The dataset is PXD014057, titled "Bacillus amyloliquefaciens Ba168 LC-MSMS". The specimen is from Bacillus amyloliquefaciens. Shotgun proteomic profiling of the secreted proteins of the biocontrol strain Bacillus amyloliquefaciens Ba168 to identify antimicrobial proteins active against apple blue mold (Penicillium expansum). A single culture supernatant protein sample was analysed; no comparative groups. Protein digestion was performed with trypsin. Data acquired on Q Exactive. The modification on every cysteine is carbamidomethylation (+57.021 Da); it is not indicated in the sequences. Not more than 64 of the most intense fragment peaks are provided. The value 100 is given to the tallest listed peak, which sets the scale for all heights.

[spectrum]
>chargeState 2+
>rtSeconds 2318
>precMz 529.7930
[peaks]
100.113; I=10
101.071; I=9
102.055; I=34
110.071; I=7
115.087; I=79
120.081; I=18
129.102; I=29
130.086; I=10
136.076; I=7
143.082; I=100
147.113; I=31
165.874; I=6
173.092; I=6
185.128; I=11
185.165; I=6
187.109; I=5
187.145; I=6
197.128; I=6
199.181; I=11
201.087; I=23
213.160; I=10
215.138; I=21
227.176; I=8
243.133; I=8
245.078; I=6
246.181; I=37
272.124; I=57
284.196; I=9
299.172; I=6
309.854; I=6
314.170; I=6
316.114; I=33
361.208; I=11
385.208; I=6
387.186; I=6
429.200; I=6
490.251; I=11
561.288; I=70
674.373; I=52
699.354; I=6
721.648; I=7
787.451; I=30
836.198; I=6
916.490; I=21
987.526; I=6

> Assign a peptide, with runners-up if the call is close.
AAELIAEDVK
Confidence: probable
Runners-up: n/a

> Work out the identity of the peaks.
102.055 -> immonium E; 115.087 -> a2; 129.102 -> y1-18; 130.086 -> y1-17; 143.082 -> b2; 147.113 -> y1; 173.092 -> internal-AE-28; 185.128 -> internal-IA; 199.181 -> internal-LI-28; 201.087 -> internal-AE; 215.138 -> internal-EL-28; 227.176 -> internal-LI; 243.133 -> internal-EL; 245.078 -> internal-ED; 246.181 -> y2; 272.124 -> b3; 314.170 -> internal-AEL; 316.114 -> internal-AED; 361.208 -> y3; 385.208 -> b4; 429.200 -> internal-IAED; 490.251 -> y4; 561.288 -> y5; 674.373 -> y6; 787.451 -> y7; 916.490 -> y8; 987.526 -> y9

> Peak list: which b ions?
b2, b3 and b4.

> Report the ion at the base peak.
For m/z 143.082, the assignment is b2: the first 2 residues (AA), charge 1+.

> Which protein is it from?
Glycosyltransferase (PV946_00360, A0AAP4DGH7), residues 387 to 396.

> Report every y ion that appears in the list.
y1, y2, y3, y4, y5, y6, y7, y8 and y9.